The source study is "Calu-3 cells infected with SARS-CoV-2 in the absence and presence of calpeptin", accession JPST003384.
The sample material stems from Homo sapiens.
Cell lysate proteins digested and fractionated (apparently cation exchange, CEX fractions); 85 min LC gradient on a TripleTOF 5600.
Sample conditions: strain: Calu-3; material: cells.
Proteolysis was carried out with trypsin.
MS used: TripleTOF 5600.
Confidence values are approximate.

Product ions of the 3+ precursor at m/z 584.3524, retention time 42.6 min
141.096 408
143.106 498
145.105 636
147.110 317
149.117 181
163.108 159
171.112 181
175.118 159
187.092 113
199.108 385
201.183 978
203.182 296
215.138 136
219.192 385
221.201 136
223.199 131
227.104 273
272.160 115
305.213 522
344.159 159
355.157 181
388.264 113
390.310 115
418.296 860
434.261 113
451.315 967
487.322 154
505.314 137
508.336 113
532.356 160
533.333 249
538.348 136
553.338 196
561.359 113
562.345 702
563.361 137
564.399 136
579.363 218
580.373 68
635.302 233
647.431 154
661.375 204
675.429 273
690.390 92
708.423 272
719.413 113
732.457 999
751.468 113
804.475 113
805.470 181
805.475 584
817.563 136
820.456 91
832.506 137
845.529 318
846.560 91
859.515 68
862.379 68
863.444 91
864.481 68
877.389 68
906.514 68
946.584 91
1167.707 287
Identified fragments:
* 272.160 = int. GLT
* 305.213 = intact tag
* 355.157 = int. PEQ
* 418.296 = b1
* 451.315 = y1
* 487.322 = b2-H2O
* 561.359 = y2-H2O
* 562.345 = b3
* 579.363 = y2
* 647.431 = a4
* 675.429 = b4
* 708.423 = y3
* 732.457 = b5
* 805.470 = y4
* 845.529 = b6
* 906.514 = y5
* 946.584 = b7
Candidate sequences:
* [iTRAQ8plex]-ISGLGLTPEQK[iTRAQ8plex] (firm)
Theoretical neutral mass: 1750.0450 Da; Precursor mass error: -5.5 ppm; Intensity explained: 39%; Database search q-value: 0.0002; From protein: Apoptosis-inducing factor 1, mitochondrial (AIFM1, O95831); Observed mass: 1750.035 Da; Residues whose order the peaks leave open: S2-G3